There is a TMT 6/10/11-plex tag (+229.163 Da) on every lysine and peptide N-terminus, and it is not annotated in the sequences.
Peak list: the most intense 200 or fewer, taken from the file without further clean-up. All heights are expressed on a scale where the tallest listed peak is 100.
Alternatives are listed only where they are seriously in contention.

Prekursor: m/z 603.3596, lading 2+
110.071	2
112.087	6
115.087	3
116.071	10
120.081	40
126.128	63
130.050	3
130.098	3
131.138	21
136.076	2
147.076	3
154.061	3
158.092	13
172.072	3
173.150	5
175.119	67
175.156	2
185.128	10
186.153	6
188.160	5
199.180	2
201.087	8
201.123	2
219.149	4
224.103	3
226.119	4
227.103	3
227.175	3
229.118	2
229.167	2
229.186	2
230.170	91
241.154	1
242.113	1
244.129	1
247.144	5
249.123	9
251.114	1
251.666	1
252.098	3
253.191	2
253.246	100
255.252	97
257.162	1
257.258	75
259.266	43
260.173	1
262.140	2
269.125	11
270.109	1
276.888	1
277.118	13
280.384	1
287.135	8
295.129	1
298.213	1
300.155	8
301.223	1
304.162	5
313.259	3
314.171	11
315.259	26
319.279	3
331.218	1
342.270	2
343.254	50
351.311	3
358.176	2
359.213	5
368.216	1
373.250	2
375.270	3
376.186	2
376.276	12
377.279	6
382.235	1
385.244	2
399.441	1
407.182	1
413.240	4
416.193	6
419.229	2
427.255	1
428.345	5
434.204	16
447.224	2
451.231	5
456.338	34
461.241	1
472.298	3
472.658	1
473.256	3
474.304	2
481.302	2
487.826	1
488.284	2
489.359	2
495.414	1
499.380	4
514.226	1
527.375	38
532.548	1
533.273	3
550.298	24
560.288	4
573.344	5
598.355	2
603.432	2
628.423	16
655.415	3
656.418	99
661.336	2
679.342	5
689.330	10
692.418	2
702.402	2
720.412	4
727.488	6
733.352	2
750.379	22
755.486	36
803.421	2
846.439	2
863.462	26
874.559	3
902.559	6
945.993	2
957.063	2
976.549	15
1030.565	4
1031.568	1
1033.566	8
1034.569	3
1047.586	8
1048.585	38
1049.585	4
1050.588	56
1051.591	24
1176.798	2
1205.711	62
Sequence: LIAEVFER
Confidence in the match: 99%
Modified residues: only the fixed ones; Formula: C53[13C]4H93N12[15N]O15; Precursor mass error: +2.3 ppm; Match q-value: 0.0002; Observed mass: 1204.705 Da; Order not shown by the fragments: none
Fragment annotation: 656.42 [b4], 230.17 [tag ion], 175.12 [y1], 126.13 [reporter ion], 1205.71 [p], 343.25 [b1], 120.08 [imm(F)], 527.38 [b3], 755.49 [b5], 456.34 [b2], 315.26 [a1], 863.46 [y7], 550.30 [y4], 750.38 [y6], 131.14 [reporter ion], 628.42 [a4], 434.20 [y3-NH3], 158.09 [y1-NH3], 314.17 [internal IAE], 287.14 [y2-NH3], 300.16 [internal AEV], 727.49 [a5], 112.09 [imm(R-NH3)], 902.56 [b6], 304.16 [y2], 428.35 [a2], 679.34 [y5], 451.23 [y3], 413.24 [internal IAEV], 499.38 [a3], 874.56 [a6], 533.27 [y4-NH3], 661.34 [y5-H2O], 376.19 [internal EVF], 846.44 [y7-NH3], 447.22 [internal AEVF], 733.35 [y6-NH3], 358.18 [internal EVF-H2O]

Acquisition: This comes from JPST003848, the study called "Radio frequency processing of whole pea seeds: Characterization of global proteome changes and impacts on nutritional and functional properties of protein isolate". The sample was taken from Lathyrus oleraceus subsp. oleraceus. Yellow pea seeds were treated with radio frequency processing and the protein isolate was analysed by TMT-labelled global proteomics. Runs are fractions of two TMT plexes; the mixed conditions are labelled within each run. Recorded for this sample: material: seed protein isolate. Proteolysis: trypsin. Acquired on Q Exactive.